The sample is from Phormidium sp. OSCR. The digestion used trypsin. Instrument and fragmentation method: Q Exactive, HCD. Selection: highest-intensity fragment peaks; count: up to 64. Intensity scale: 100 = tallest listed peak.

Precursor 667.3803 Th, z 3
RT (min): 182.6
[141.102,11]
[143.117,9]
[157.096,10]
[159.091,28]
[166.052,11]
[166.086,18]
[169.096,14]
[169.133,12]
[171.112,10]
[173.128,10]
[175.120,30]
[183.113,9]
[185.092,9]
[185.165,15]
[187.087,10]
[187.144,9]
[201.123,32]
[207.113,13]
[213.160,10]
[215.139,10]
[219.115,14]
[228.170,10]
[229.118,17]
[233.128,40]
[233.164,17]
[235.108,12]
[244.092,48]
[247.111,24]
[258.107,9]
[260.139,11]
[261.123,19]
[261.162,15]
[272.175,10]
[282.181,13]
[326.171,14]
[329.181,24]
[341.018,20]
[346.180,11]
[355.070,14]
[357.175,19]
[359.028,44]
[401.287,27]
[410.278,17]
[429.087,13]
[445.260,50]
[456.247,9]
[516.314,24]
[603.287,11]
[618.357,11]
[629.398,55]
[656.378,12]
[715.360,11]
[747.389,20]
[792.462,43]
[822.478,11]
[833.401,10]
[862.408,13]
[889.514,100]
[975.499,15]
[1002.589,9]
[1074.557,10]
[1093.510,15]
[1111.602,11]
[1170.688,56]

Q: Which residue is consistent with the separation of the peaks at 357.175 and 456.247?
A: A gap of 99.072 fits valine (V), residue mass 99.068.

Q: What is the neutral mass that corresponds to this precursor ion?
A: Applying (m/z − 1.00728) × 3 yields 1999.119 Da.

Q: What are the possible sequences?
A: GADIVM[Oxidation]VKPALPYLDIIR, probability 0.99

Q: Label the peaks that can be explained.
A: 141.102 [internal PA-28] | 169.096 [internal PA] | 175.120 [y1] | 185.165 [internal IV-28] | 201.123 [internal DI-28] | 213.160 [internal IV] | 219.115 [internal VM[Oxidation]-28] | 228.170 [internal VK] | 229.118 [internal DI] | 233.128 [internal PY-28] | 244.092 [b3] | 247.111 [internal VM[Oxidation]] | 261.123 [internal PY] | 282.181 [internal PAL] | 329.181 [a4] | 346.180 [internal VM[Oxidation]V] | 357.175 [b4] | 401.287 [y3] | 410.278 [internal KPAL] | 445.260 [y7^2+] | 456.247 [b5] | 516.314 [y4] | 603.287 [b6] | 629.398 [y5] | 792.462 [y6] | 822.478 [y14^2+] | 889.514 [y7] | 1002.589 [y8] | 1170.688 [y10]

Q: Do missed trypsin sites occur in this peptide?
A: Zero missed sites.